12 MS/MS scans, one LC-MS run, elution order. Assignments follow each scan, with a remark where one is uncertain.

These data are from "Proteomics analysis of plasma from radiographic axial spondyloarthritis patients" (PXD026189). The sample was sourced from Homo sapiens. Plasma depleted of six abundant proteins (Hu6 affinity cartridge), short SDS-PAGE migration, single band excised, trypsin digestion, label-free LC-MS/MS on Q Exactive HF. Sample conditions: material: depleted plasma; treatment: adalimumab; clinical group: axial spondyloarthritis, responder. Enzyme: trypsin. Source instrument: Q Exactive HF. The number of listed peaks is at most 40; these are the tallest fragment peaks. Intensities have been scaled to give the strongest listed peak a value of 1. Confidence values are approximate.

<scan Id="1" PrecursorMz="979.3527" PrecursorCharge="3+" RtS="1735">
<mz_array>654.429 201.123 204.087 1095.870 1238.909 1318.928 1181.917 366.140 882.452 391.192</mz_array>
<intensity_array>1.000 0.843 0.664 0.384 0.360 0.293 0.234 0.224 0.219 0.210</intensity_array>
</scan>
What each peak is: 391.19 y3+ +SER, 1238.91 y21++, 1318.93 y22++ +C[Carbamidomethyl], 201.12 b2+ +SL
Proposed peptide: SLVC[Carbamidomethyl]N[Deamidated]GDSDC[Carbamidomethyl]DEDSADEDRC[Carbamidomethyl]EDSER [speculative]

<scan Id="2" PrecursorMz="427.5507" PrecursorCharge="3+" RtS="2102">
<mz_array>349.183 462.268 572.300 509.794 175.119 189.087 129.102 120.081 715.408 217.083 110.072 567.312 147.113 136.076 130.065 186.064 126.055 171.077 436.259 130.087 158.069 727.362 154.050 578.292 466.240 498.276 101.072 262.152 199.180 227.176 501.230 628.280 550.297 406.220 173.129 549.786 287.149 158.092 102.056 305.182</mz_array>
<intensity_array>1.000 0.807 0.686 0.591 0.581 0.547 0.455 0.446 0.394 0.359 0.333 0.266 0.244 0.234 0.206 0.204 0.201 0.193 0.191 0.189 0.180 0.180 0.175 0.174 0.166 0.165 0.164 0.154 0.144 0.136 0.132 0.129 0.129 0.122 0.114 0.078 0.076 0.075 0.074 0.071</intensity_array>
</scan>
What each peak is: 175.12 y1+ +R, 262.15 y2+ +S, 349.18 y3+ +S, 462.27 y4+ +L, 715.41 y7+ +PGV, 436.26 y8++ +R, 509.79 y9++ +F, 567.31 y10++ +N[Deamidated], 158.09 y1-NH3+, 406.22 p-CH4SO+++, 120.08 F immonium
Proposed peptide: M[Oxidation]N[Deamidated]FRPGVLSSR [firm]
Calculated mass: 1279.6343 Da
Explained intensity: 43%
Bonds covered: 8 of 10
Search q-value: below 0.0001
Organism: Homo sapiens
Residues the ladder does not order: P5-V7

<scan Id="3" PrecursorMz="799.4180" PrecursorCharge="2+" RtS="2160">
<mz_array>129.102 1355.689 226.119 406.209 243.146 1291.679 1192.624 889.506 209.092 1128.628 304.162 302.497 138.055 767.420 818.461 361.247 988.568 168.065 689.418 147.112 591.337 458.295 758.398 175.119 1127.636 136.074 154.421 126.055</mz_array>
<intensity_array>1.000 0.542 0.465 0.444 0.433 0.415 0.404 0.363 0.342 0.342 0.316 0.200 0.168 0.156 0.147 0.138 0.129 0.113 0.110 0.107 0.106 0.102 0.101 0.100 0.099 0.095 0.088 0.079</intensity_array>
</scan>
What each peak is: 147.11 y1+ +K, 361.25 y3+ +TL, 591.34 y5+ +TQ[Deamidated], 818.46 y7+ +QV, 889.51 y8+ +A, 988.57 y9+ +V, 1192.62 y11+ +GM[Oxidation], 1355.69 y12+ +Y, 243.15 b2+ +NK, 406.21 b3+ +Y, 129.10 y1-H2O+, 1128.63 y11-CH4SO+, 226.12 b2-NH3+, 767.42 p-CH4SO++, 136.07 Y immonium
Proposed peptide: NKYGM[Oxidation]VAQVTQ[Deamidated]TLK [tentative]; alternatively NKYGM[Oxidation]VAQ[Deamidated]VTQTLK [tentative]
Localization is not certain.
Organism: Homo sapiens

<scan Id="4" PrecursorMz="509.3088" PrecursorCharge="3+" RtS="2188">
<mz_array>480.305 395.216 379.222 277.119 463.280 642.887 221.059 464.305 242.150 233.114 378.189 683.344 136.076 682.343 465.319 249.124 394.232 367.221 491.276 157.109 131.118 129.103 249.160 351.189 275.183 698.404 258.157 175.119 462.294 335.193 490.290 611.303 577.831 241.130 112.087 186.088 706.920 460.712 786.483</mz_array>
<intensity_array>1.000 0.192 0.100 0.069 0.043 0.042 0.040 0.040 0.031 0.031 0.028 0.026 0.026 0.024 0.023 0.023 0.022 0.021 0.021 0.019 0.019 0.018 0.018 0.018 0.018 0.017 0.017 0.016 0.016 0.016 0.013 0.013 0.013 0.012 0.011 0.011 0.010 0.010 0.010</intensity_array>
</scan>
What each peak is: 175.12 y1+ +R, 786.48 y6+, 642.89 y10++, 706.92 y11++ +Q, 242.15 b2+ +IQ, 157.11 y1-H2O+, 577.83 y9-NH3++, 698.40 y11-NH3++, 112.09 R-NH3 immonium
Proposed peptide: IQIQEKLQQ[Deamidated]LKR [speculative]; alternatively IQIQEKLQ[Deamidated]QLKR [speculative]
Localization is not certain.

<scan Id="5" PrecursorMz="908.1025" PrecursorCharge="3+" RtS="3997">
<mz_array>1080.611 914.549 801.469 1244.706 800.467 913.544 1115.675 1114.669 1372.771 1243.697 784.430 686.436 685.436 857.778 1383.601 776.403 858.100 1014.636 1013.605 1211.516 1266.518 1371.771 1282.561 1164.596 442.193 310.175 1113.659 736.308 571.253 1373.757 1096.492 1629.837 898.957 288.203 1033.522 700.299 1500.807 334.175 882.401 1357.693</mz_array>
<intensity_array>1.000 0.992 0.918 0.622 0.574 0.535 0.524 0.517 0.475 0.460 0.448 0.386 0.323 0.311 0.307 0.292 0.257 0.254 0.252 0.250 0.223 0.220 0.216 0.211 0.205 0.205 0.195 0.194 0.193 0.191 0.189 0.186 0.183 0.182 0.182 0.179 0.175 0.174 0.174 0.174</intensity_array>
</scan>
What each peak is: 310.18 y2+ +YK, 784.43 y6+, 1080.61 y9+ +PAK, 1357.69 y11+ +NY, 776.40 y20+++, 736.31 b6+, 1266.52 b11+
Proposed peptide: C[Trioxidation]PFPSRPDNGFVNYPAKPTLYYK [speculative]

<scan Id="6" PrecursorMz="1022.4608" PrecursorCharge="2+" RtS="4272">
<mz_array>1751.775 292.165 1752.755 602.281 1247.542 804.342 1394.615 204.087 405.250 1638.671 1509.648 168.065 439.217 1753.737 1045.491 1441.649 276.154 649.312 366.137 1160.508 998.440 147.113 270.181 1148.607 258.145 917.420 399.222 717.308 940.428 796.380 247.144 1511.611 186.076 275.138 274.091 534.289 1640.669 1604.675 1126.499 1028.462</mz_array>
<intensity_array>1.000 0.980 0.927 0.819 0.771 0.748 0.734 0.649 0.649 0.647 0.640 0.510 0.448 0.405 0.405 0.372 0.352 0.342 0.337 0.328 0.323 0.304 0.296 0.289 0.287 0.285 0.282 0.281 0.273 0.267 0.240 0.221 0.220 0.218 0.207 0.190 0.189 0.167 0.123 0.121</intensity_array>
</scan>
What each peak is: 147.11 y1+ +K, 276.15 y2+ +E, 439.22 y3+ +Y, 602.28 y4+ +Y, 717.31 y5+ +D, 804.34 y6+ +S, 917.42 y7+ +L, 1045.49 y8+ +Q, 1160.51 y9+ +D, 1247.54 y10+ +S, 1394.62 y11+ +F, 1509.65 y12+ +D, 1638.67 y13+ +Q[Deamidated], 1751.78 y14+ +L, 940.43 y15++ +K, 292.17 b2+ +YK, 405.25 b3+ +L, 534.29 b4+ +Q[Deamidated], 649.31 b5+ +D, 796.38 b6+ +F, 998.44 b8+ +SD, 1126.50 b9+ +Q, 1441.65 b12+ +LSD, 258.15 y2-H2O+, 1028.46 y8-NH3+, 275.14 b2-NH3+
Proposed peptide: YKLQ[Deamidated]DFSDQLSDYYEK picked at isotope +1 [good]
Calculated mass: 2041.9157 Da
Explained intensity: 71%
Bonds covered: 15 of 15
Organism: Homo sapiens
Residues the ladder does not order: none

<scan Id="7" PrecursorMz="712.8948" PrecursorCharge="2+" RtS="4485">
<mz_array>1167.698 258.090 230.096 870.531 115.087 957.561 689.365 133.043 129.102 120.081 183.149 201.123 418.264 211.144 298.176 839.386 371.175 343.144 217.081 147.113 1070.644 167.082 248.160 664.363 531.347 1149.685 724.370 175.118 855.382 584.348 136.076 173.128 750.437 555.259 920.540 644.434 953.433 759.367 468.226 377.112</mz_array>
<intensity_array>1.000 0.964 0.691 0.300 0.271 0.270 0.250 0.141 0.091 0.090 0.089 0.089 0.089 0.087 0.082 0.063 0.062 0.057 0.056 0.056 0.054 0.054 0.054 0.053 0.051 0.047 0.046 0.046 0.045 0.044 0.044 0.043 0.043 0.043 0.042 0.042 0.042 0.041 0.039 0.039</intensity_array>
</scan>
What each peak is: 147.11 y1+ +K, 248.16 y2+ +T, 418.26 y4+ +GL, 531.35 y5+ +L, 644.43 y6+ +L, 870.53 y8+ +PE, 957.56 y9+ +S, 1070.64 y10+ +L, 1167.70 y11+ +P, 584.35 y11++, 664.36 y12++ +C[Carbamidomethyl], 258.09 b2+ +PC[Carbamidomethyl], 468.23 b4+ +PL, 555.26 b5+ +S, 129.10 y1-H2O+, 1149.69 y11-H2O+, 230.10 a2+, 173.13 internal-LS-CO, 183.15 internal-PL-CO, 201.12 internal-LS, 211.14 internal-PL, 298.18 internal-PLS, 371.18 internal-C[Carbamidomethyl]PL, 133.04 C(cam) immonium
Proposed peptide: PC[Carbamidomethyl]PLSPELLGLTK [firm]
Calculated mass: 1423.7745 Da
Explained intensity: 78%
Bonds covered: 10 of 12
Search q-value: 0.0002
Organism: Homo sapiens
Residues the ladder does not order: P6-E7, G10-L11

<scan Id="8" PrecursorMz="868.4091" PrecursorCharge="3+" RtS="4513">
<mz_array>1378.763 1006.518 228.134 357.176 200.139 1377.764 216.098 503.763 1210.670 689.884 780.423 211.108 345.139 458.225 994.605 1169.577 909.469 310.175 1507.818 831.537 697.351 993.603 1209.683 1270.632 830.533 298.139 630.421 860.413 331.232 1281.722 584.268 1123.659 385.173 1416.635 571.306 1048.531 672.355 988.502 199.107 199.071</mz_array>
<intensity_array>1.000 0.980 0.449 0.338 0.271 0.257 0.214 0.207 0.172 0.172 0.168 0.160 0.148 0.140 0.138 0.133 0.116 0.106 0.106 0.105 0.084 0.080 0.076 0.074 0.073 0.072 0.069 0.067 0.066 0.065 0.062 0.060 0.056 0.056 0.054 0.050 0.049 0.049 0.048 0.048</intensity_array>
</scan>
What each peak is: 310.18 y2+ +YK, 780.42 y7+, 909.47 y8+ +E, 1006.52 y9+ +P, 503.76 y9++, 1169.58 y10+ +Y, 1270.63 y11+ +T, 216.10 b2+ +NT, 345.14 b3+ +E, 458.23 b4+ +I, 571.31 b5+ +L, 672.36 b6+ +T, 988.50 y9-H2O+, 199.07 b2-NH3+, 1416.64 b13-H2O+, 385.17 internal-PEGT, 584.27 internal-PEGTQA
Proposed peptide: NTEILTGSWSDQ[Deamidated]TYPEGTQAIYK [fair]; alternatively NTEILTGSWSDQTYPEGTQAIYK picked at isotope +1 [speculative]
Either deamidation, or the instrument picked a heavier isotope.
Organism: Homo sapiens

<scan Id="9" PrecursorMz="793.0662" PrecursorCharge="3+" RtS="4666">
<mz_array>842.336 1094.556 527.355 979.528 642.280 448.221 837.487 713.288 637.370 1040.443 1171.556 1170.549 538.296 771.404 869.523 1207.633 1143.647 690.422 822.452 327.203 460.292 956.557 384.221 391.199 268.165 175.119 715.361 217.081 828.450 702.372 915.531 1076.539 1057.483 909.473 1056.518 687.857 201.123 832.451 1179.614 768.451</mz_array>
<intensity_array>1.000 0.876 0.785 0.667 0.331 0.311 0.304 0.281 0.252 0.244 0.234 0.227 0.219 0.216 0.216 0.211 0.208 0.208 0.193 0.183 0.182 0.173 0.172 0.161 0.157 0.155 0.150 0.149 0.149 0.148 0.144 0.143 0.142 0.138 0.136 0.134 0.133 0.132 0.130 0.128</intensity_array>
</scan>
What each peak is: 391.20 y3+ +PM[Oxidation]K, 448.22 y4+ +G, 832.45 y8+, 979.53 y9+ +F, 1207.63 y11+ +DI, 1170.55 b10+, 327.20 y3-CH4SO+, 384.22 y4-CH4SO+, 915.53 y9-CH4SO+, 538.30 y10-NH3++, 1171.56 b10+ 13C
Proposed peptide: MYYSAVEPTKDIFTGLIGPM[Oxidation]K [tentative]

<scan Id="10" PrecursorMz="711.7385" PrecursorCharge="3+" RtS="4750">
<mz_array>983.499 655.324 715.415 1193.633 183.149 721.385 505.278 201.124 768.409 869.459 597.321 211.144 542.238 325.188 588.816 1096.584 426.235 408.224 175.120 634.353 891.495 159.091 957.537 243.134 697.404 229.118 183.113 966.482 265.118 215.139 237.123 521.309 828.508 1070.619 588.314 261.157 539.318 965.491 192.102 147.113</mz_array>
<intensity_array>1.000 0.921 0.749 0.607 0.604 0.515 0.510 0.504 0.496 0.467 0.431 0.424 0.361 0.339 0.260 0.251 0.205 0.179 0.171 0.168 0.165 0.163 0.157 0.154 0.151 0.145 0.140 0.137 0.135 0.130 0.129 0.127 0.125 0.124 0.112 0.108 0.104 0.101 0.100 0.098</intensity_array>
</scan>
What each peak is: 147.11 y1+ +K, 261.16 y3+ +GG, 408.22 y4+ +F, 505.28 y5+ +P, 715.42 y7+ +PL, 828.51 y8+ +I, 957.54 y9+ +E, 1070.62 y10+ +I, 265.12 b2+ +YT, 237.12 a2+
Proposed peptide: YTLNKN[Deamidated]SLKIEIPLPFGGK [tentative]; alternatively YTLN[Deamidated]KNSLKIEIPLPFGGK [speculative]; alternatively YTLNKNSLKIEIPLPFGGK picked at isotope +1 [speculative]
Organism: Homo sapiens

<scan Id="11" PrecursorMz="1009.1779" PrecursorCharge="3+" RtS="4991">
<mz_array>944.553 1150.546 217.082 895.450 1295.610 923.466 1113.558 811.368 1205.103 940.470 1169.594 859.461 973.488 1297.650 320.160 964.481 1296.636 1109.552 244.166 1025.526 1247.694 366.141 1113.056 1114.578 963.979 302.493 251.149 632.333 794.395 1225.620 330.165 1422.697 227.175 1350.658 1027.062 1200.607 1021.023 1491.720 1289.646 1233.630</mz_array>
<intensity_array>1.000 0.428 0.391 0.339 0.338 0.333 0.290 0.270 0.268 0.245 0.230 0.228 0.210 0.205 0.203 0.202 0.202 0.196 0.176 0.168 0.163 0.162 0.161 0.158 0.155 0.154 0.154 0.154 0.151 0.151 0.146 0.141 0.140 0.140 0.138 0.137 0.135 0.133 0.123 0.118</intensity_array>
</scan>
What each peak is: 794.40 y7+, 895.45 y8+ +T, 1109.55 y10+ +VN[Deamidated], 1295.61 y12+ +GE, 963.98 y17++, 1113.06 y20++ +NAL, 1169.59 y21++ +L, 1233.63 y22++ +Q, 1297.65 y23++ +Q, 217.08 b2+ +SE, 330.17 b3+ +L, 964.48 y17++ 13C, 1113.56 y20++ 13C
Proposed peptide: SELTQQLNALFQDKLGEVN[Deamidated]TYAGDLQK picked at isotope +1 [good]
Calculated mass: 3023.5088 Da
Explained intensity: 33%
Bonds covered: 11 of 26
Organism: Homo sapiens
Residues the ladder does not order: S1-E2, N8-L10, F11-L15, G16-E17, V18-N19, Y21-K27

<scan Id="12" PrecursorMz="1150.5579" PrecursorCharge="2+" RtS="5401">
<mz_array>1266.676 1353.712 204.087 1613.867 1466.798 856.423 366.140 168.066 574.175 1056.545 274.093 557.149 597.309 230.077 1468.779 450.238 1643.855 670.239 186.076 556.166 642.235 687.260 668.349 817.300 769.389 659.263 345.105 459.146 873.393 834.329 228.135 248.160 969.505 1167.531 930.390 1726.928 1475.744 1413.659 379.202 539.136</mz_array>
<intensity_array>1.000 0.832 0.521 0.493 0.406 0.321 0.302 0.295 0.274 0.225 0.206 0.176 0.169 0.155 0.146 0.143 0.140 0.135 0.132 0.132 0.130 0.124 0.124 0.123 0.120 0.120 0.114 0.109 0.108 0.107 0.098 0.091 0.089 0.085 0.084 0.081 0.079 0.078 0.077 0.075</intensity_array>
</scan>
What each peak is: 248.16 y2+ +TK, 379.20 y3+ +M, 450.24 y4+ +A, 597.31 y5+ +F, 668.35 y6+ +A, 769.39 y7+ +T, 856.42 y8+ +S, 969.51 y9+ +I, 1056.55 y10+ +S, 1266.68 y12+ +PL, 1353.71 y13+ +S, 1466.80 y14+ +L, 1613.87 y15+ +F, 230.08 b2+ +NN[Deamidated], 345.11 b3+ +N[Deamidated], 574.18 b5+ +DN, 687.26 b6+ +I, 834.33 b7+ +F, 556.17 b5-H2O+, 557.15 b5-NH3+, 670.24 b6-NH3+, 817.30 b7-NH3+, 930.39 b8-NH3+, 659.26 a6+, 228.14 internal-NI
Proposed peptide: NN[Deamidated]N[Deamidated]DNIFLSPLSISTAFAMTK [tentative]; alternatively NN[Deamidated]NDN[Deamidated]IFLSPLSISTAFAMTK [speculative]; alternatively N[Deamidated]NN[Deamidated]DNIFLSPLSISTAFAMTK [speculative]
Localization is not certain.
Organism: Bos taurus